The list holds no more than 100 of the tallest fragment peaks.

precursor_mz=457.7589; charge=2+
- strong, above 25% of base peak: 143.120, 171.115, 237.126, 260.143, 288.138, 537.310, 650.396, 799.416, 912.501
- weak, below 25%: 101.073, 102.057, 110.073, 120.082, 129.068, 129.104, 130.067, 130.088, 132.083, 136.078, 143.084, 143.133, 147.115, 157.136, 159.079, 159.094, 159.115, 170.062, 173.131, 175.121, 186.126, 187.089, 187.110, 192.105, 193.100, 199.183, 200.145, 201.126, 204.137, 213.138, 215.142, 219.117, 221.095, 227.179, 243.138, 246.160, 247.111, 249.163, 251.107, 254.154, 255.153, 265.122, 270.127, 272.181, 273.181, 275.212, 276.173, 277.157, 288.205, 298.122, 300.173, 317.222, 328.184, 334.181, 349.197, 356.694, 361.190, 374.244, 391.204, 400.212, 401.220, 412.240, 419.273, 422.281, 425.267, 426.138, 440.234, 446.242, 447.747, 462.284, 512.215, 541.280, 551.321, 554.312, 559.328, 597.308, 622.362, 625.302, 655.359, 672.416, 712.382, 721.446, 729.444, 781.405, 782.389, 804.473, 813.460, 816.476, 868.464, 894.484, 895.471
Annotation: 147.115 -> y1 +K | 204.137 -> y2 +G | 317.222 -> y3 +I | 374.244 -> y4 +G | 537.310 -> y5 +Y | 650.396 -> y6 +I | 813.460 -> y7 +Y | 265.122 -> b2 +TY | 129.104 -> y1-H2O | 130.088 -> y1-NH3 | 186.126 -> y2-H2O | 187.110 -> y2-NH3 | 247.111 -> b2-H2O | 237.126 -> a2 | 334.181 -> int. IYG | 391.204 -> int. YGIG | 136.078 -> imm(Y)
Best hit: TYIYGIGK - 0.99
Elemental formula: C44H67N9O12
Error: +13.5 ppm
Explained intensity: 25%
Bond coverage: 7 of 7
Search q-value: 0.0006
Observed mass: 913.503 Da
Cleavage: one end was not made by the enzyme
Residues whose order the peaks leave open: none

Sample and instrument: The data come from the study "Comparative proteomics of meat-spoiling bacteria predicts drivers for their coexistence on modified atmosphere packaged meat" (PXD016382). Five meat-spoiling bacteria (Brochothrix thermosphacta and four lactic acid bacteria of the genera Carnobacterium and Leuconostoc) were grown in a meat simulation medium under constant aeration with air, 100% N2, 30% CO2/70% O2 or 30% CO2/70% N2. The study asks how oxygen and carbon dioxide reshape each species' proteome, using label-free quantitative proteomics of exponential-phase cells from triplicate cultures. Sample details: material: bacterial cells; medium: meat simulation medium; time: exponential growth phase. Digestion protease: trypsin. For these measurements the instrument was Q Exactive HF-X and fragmentation was done by HCD.